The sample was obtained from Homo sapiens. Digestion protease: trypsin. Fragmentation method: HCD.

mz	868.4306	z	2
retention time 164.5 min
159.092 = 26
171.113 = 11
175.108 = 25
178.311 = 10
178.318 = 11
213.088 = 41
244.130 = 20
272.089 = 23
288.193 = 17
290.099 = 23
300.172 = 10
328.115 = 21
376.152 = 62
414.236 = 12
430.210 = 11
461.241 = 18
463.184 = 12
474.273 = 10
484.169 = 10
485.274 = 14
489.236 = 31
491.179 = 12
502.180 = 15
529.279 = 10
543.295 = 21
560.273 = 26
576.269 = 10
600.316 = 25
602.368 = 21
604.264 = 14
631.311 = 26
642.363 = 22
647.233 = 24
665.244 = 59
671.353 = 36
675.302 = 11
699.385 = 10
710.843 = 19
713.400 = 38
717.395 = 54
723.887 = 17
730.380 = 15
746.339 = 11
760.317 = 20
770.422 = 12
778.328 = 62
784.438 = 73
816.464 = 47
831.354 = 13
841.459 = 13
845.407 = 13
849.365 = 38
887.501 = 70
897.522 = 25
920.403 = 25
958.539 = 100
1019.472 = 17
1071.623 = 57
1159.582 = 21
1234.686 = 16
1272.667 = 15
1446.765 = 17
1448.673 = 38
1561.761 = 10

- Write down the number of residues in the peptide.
  It has 16 residues.

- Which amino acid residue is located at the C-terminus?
  V, valine.

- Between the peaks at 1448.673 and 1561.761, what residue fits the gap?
  The separation is 113.088, consistent with leucine or isoleucine (L/I) at residue mass 113.084.

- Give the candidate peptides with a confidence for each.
  SSDPDYLAAVDKWLGV
Confidence in the match: 99%

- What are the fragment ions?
  immonium W: 159.092
internal-AV: 171.113
y2: 175.108
internal-DP: 213.088
internal-DK: 244.130
b3-18: 272.089
y3: 288.193
b3: 290.099
internal-WL: 300.172
internal-DPD: 328.115
internal-PDY: 376.152
internal-AVDK: 414.236
internal-DKW: 430.210
y4: 474.273
b5-18: 484.169
internal-PDYL: 489.236
internal-DPDY: 491.179
b5: 502.180
internal-VDKW: 529.279
internal-DKWL: 543.295
internal-PDYLA: 560.273
y5: 602.368
internal-PDYLAA: 631.311
b6-18: 647.233
b6: 665.244
y6-18: 699.385
y6: 717.395
y13^2: 723.887
b7-18: 760.317
b7: 778.328
y7: 816.464
b8-18: 831.354
b8: 849.365
y8: 887.501
b9: 920.403
y9: 958.539
b10: 1019.472
y10: 1071.623
y11: 1234.686
y13: 1446.765
b13: 1448.673
b14: 1561.761